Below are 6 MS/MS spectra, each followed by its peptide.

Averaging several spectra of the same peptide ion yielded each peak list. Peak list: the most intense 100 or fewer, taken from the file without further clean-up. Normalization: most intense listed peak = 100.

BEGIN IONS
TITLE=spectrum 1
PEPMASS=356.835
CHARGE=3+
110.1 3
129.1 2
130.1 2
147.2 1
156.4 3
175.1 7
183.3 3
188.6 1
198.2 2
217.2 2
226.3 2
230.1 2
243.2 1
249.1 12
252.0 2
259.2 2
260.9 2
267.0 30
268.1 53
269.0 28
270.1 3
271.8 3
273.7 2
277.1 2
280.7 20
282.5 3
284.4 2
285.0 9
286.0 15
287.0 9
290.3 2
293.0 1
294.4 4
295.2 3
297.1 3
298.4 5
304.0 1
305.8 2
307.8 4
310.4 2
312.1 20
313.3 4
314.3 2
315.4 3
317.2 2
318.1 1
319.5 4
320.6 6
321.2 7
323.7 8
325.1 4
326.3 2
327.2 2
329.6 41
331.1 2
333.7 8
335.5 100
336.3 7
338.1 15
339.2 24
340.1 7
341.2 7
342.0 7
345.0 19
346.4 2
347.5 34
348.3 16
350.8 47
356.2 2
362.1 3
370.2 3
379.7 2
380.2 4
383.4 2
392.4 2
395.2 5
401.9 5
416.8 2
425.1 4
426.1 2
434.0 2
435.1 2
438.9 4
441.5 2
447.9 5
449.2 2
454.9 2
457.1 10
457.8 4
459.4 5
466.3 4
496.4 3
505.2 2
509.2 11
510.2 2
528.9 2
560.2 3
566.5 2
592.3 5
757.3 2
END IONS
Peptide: HELETM[+15.9949]HR [confident, 99%]
Annotated peaks: 175.1 -> y1, 249.1 -> b2-H2O, 267.0 -> b2, 268.1 -> y6+++, 280.7 -> y4++, 312.1 -> y2, 345.0 -> y5++, 350.8 -> precursor-H2O+++, 380.2 -> b3, 457.1 -> y7-H2O++, 509.2 -> b4, 510.2 -> b4 isotope, 560.2 -> y4, 757.3 -> b6

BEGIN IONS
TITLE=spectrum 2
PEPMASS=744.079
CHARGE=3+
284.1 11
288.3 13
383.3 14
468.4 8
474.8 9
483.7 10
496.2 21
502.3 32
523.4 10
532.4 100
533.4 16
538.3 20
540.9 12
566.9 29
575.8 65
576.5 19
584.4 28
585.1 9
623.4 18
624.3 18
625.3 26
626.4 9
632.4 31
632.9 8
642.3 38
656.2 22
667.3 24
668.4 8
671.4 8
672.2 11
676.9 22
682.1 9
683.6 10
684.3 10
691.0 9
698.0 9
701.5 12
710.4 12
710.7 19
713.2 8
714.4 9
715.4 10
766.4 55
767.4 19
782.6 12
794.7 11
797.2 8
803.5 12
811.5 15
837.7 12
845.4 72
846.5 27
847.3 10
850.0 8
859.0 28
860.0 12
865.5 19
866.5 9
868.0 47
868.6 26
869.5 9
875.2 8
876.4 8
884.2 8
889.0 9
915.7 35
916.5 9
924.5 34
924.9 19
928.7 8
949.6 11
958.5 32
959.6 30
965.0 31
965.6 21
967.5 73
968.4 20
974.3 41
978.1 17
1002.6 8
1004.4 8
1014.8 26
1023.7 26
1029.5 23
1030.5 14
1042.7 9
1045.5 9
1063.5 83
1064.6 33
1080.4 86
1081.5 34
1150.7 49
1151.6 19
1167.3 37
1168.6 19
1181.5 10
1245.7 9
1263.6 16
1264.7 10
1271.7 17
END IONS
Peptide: ALVVLEDAGVLSPTVVEYVEK [confident, 99%]
Annotated peaks: 284.1 -> b3, 383.3 -> b4, 496.2 -> b5, 538.3 -> y4, 540.9 -> b11++, 575.8 -> y10++, 584.4 -> b12++, 625.3 -> b6, 626.4 -> b6 isotope, 632.4 -> y11++, 667.3 -> y5, 668.4 -> y5 isotope, 682.1 -> y12++, 683.6 -> b14++, 710.4 -> y13++, 766.4 -> y6, 767.4 -> y6 isotope, 782.6 -> b16++, 803.5 -> y15++, 811.5 -> b8, 865.5 -> y7, 866.5 -> y7 isotope, 868.0 -> y16++, 924.5 -> y17++, 928.7 -> b18++, 967.5 -> b10, 968.4 -> b10 isotope, 974.3 -> y18++, 978.1 -> b19++, 1023.7 -> y19++, 1042.7 -> b20++, 1045.5 -> y9-H2O, 1063.5 -> y9, 1064.6 -> y9 isotope, 1080.4 -> y20++ or b11, 1150.7 -> y10, 1151.6 -> y10 isotope, 1263.6 -> y11

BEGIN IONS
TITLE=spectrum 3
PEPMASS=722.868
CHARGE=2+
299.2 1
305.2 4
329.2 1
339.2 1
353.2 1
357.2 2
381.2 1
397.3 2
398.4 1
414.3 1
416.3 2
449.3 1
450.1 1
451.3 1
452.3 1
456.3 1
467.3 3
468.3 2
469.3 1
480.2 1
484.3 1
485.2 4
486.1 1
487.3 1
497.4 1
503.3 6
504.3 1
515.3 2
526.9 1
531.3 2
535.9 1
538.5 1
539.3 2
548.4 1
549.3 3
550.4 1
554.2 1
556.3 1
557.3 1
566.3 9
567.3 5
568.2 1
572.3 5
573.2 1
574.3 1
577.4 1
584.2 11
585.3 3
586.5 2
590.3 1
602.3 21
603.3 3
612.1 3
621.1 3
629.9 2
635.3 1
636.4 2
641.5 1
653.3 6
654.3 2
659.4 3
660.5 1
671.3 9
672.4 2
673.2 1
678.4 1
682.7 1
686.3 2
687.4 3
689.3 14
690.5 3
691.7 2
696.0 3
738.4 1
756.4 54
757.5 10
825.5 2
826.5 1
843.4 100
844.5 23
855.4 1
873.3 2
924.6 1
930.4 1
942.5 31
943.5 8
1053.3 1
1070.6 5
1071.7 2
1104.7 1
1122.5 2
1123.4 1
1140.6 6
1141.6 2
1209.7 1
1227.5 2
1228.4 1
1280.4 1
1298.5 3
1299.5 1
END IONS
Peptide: ADSTQVSPSGPISAK [confident, 99%]
Annotated peaks: 305.2 -> y3, 357.2 -> b4-H2O, 485.2 -> b5-H2O, 503.3 -> b5, 504.3 -> b5 isotope, 515.3 -> y5, 572.3 -> y6, 573.2 -> y6 isotope, 584.2 -> b6-H2O, 602.3 -> b6, 603.3 -> b6 isotope, 659.4 -> y7, 660.5 -> y7 isotope, 671.3 -> b7-H2O, 687.4 -> y14++, 689.3 -> b7, 756.4 -> y8, 757.5 -> y8 isotope, 825.5 -> y9-H2O, 826.5 -> y9-H2O isotope, 843.4 -> y9, 844.5 -> y9 isotope, 942.5 -> y10, 943.5 -> y10 isotope, 1070.6 -> y11, 1071.7 -> y11 isotope, 1122.5 -> b12-H2O, 1123.4 -> b12-H2O isotope, 1140.6 -> b12, 1141.6 -> b12 isotope, 1227.5 -> b13, 1228.4 -> b13 isotope, 1298.5 -> b14, 1299.5 -> b14 isotope

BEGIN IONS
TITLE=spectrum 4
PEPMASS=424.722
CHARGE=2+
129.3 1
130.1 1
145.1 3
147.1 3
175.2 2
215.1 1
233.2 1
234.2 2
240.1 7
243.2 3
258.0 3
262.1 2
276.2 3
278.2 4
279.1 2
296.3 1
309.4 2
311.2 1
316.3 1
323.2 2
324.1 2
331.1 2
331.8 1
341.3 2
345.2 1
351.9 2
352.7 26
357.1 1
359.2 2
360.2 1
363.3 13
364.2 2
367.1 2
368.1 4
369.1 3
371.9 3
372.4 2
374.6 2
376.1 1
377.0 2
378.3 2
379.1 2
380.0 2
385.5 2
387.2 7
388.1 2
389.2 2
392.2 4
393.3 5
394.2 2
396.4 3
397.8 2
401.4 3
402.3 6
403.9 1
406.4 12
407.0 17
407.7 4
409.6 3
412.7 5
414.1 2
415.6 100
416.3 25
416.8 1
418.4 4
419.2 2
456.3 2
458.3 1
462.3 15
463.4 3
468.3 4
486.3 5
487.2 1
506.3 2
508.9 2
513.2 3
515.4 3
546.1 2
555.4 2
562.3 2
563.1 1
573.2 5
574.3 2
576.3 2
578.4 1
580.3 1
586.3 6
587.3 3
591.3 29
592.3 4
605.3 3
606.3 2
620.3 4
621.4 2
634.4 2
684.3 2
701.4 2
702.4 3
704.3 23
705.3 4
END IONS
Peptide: GSLEVSEK [confident, 99%]
Annotated peaks: 145.1 -> b2, 147.1 -> y1, 240.1 -> b3-H2O, 276.2 -> y2, 352.7 -> y6++, 363.3 -> y3, 364.2 -> y3 isotope, 387.2 -> b4, 388.1 -> b4 isotope, 415.6 -> precursor-H2O++, 462.3 -> y4, 463.4 -> y4 isotope, 468.3 -> b5-H2O, 486.3 -> b5, 487.2 -> b5 isotope, 591.3 -> y5, 592.3 -> y5 isotope, 684.3 -> b7-H2O, 702.4 -> b7, 704.3 -> y6, 705.3 -> y6 isotope

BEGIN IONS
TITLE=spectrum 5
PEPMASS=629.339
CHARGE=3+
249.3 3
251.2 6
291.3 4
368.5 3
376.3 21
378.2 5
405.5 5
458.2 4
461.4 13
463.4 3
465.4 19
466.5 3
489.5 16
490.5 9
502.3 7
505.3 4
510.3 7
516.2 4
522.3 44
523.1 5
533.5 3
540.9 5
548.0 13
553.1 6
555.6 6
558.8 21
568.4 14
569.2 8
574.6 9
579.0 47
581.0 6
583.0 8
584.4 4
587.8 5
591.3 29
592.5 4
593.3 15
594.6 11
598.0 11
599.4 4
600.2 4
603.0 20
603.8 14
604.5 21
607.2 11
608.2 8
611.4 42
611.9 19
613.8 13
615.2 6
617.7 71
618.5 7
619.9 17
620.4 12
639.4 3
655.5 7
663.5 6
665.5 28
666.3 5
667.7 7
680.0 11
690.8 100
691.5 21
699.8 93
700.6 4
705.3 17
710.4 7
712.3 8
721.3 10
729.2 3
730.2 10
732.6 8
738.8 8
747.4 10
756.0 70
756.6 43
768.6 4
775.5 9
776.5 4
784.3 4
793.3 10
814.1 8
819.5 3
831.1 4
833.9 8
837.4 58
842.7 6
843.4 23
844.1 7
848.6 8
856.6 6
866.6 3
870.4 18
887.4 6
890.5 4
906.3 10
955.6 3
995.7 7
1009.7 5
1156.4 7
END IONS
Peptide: DPYLQLLHLQSLSSSGK [confident, 99%]
Annotated peaks: 291.3 -> y3, 376.3 -> b3, 378.2 -> y4, 465.4 -> y5, 466.5 -> y5 isotope, 489.5 -> b4, 522.3 -> y10++, 579.0 -> y11++, 591.3 -> y16+++, 599.4 -> b5-H2O, 611.4 -> b10++, 617.7 -> b5, 665.5 -> y7, 699.8 -> y13++, 756.0 -> y14++, 837.4 -> y15++, 843.4 -> b7

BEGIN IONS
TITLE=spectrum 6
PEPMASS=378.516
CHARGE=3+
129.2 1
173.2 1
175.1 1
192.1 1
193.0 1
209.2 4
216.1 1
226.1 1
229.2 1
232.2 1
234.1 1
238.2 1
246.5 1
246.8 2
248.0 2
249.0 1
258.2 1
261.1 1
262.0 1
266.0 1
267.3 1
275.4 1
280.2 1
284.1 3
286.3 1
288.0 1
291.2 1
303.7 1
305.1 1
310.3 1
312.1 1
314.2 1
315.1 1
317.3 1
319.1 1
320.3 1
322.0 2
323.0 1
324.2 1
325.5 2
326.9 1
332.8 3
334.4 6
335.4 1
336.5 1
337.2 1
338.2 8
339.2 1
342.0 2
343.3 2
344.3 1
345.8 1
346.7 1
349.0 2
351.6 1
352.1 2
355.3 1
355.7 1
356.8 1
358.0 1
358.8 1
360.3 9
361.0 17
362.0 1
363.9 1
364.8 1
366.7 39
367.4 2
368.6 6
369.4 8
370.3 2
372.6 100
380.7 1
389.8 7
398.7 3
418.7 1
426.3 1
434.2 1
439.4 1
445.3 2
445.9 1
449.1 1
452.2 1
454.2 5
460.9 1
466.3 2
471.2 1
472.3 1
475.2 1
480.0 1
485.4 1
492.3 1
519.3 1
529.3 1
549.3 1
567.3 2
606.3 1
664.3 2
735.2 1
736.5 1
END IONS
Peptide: AHATADTQYR [confident, 98%]
Annotated peaks: 209.2 -> b2, 332.8 -> y5-H2O++, 338.2 -> y2, 372.6 -> precursor-H2O+++, 389.8 -> b8-H2O++, 398.7 -> b8++, 466.3 -> y3

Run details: Sample source (organism): Schizosaccharomyces pombe. Fragmentation type: CID. Expect fragment mass errors of up to 0.5 m/z.